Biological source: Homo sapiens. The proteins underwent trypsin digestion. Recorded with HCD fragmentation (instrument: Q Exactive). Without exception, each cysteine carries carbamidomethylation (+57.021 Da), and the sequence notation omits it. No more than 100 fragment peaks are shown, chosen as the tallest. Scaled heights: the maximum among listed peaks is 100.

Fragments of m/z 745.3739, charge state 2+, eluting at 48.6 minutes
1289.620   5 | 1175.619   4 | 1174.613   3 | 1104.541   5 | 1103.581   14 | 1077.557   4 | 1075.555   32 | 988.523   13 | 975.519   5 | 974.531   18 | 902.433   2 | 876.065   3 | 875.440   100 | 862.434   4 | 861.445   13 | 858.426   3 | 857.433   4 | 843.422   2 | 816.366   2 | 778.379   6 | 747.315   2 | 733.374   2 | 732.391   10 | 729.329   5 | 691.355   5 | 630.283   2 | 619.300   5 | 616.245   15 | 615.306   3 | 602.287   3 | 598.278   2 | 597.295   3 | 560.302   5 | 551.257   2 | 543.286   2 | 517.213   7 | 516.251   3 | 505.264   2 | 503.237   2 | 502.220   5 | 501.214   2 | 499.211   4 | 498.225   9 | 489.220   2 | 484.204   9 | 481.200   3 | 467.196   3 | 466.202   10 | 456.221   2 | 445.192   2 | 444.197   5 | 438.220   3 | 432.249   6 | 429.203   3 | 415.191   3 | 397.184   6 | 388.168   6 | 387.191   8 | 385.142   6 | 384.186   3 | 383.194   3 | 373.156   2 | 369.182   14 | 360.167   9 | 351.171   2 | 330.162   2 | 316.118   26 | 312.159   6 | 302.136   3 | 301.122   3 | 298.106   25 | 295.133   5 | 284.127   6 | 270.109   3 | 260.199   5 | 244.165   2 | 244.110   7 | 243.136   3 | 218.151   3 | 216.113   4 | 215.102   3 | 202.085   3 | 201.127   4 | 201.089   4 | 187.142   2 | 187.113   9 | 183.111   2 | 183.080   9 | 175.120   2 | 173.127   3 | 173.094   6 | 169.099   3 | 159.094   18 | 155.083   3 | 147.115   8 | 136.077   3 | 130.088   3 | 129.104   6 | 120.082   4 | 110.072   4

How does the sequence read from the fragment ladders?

The precursor ion at m/z 745.3739 carries charge 2+, so its neutral mass is 1488.733 Da.

The y series is read from the C-terminus and starts from water plus a proton (19.018):
y1 147.115: +128.097 = K
y2 260.199: +113.084 = L/I
y4 432.249: +172.050 = a gap (could be D + G, in either order)
y5 560.302: +128.053 = Q
y6 691.355: +131.053 = M
y7 778.379: +87.024 = S
y8 875.440: +97.061 = P
y9 988.523: +113.083 = L/I
y10 1075.555: +87.032 = S
y11 1174.613: +99.058 = V
End of the y ladder to MH+: 315.13 = a gap (could be E + W, in either order)

From the N-terminus, the b series, with one proton (1.007) as its origin:
b2 201.089: +200.082 = a gap (could be A + E, in either order)
b3 316.118: +115.029 = D
b4 415.191: +99.073 = V
b5 502.220: +87.029 = S
b6 615.306: +113.086 = L/I

These singly charged ions give only part of the sequence: <gap 200.082>DVSLPSMQ<gap 172.050>LK. L stands for leucine or isoleucine, which have the same mass.

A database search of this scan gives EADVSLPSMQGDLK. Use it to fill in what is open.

EA weighs 200.080, for the gap of 200.082.
GD weighs 172.048, for the gap of 172.050.
Calculated mass 1488.713 Da; observed 1488.733 Da.

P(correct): 0.99
Fragment matches: y1 (147.115); y2 (260.199); y4 (432.249); y5 (560.302); y6 (691.355); y7 (778.379); y8 (875.440); y8^2+ (438.220); y9 (988.523); y10 (1075.555); y11 (1174.613); b2 (201.089); b3 (316.118); b4 (415.191); b5 (502.220); b6 (615.306); y1-H2O (129.104); y1-NH3 (130.088); y5-NH3 (543.286); y8-H2O (857.433); b2-H2O (183.080); b3-H2O (298.106); b5-H2O (484.204); b6-H2O (597.295); a2 (173.094); a4 (387.191); internal SL (201.127); internal DVS-H2O (284.127); internal DVS (302.136); internal PSMQ (444.197); internal PSMQG (501.214); internal PSMQGD (616.245); y11 isotope (1175.619)